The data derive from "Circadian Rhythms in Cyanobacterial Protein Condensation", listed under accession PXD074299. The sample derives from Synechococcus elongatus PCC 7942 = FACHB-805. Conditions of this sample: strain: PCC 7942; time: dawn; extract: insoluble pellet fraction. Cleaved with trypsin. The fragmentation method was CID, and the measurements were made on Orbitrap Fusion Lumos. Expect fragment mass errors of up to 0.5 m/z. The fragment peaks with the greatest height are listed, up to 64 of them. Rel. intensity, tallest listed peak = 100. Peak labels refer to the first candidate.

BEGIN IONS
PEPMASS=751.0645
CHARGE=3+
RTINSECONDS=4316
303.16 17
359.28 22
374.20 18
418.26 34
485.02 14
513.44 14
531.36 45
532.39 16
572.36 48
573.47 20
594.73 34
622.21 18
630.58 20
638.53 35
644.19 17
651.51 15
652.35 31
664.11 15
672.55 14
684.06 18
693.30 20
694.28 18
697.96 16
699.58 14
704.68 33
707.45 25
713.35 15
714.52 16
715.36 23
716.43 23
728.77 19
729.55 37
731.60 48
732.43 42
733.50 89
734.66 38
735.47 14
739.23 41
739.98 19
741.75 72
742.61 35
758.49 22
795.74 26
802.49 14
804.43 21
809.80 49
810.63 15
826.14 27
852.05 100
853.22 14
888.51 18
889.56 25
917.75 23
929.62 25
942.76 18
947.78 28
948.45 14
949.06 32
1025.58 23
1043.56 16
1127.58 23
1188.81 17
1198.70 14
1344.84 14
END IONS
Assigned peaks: {"418.26": "y3 +ENR", "531.36": "y4 +L", "644.19": "y5 +I", "731.60": "y6 +S", "802.49": "y7 +A", "889.56": "y8 +S", "758.49": "b5", "1025.58": "b8 +PLG", "1188.81": "b9 +Y", "594.73": "b9^2", "638.53": "b10^2 +S", "804.43": "b14^2", "917.75": "b16^2 +IL", "714.52": "y6-NH3", "716.43": "b12-H2O^2", "795.74": "b14-H2O^2", "852.05": "b15-H2O^2", "374.20": "a2", "513.44": "y4-H2O or b8^2"}
Top candidate: [TMT6plex]-ATVQEPLGYSSSASILENR
Assignment confidence: 99%
Not ruled out: -
Modifications: a TMT 6/10/11-plex tag on the N-terminus | Theoretical neutral mass: 2250.1695 Da | Error: +1.0 ppm | Bond coverage: 10 of 18 | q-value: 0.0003 | Protein match: LabA-like protein LalA (lalA, Q31P46) | Residues: 2-20 | Measured neutral mass: 2250.172 Da